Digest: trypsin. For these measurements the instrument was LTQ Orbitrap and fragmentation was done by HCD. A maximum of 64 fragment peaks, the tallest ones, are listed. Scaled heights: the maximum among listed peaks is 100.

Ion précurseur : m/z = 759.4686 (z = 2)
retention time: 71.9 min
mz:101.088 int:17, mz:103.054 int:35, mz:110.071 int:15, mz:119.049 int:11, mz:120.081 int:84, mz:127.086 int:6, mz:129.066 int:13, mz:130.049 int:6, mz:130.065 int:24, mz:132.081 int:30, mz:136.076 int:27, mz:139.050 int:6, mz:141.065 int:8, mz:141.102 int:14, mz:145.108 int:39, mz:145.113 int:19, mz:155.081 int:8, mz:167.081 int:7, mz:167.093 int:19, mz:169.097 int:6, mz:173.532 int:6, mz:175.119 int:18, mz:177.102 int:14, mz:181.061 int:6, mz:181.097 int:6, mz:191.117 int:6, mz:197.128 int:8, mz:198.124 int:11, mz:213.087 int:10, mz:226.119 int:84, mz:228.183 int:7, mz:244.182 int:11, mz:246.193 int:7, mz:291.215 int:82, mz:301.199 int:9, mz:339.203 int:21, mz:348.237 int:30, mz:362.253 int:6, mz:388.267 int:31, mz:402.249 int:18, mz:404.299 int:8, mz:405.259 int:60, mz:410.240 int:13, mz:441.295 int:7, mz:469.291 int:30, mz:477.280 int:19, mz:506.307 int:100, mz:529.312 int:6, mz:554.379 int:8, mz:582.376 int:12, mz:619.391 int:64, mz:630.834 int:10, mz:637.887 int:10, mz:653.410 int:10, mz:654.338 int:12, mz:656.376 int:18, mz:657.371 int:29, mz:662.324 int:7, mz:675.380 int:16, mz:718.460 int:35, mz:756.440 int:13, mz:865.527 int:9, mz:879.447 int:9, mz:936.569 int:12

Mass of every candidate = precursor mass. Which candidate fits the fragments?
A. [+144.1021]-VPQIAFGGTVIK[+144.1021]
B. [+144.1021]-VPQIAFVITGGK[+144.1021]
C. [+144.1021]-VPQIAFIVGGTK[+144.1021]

The answer is B, [+144.1021]-VPQIAFVITGGK[+144.1021]. How many b and y ions does each candidate match? 10 for A, 13 for B and 10 for C.

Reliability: 99%
Explained peaks: 291.215 is y1; 348.237 is y2; 405.259 is y3; 506.307 is y4; 619.391 is y5; 718.460 is y6; 865.527 is y7; 936.569 is y8; 637.887 is y11++; 244.182 is b1; 469.291 is b3; 582.376 is b4; 653.410 is b5; 441.295 is a3; 554.379 is a4; 198.124 is internal PQ-CO; 226.119 is internal PQ; 339.203 is internal PQI; 410.240 is internal PQIA; 656.376 is internal PQIAFV; 120.081 is imm. F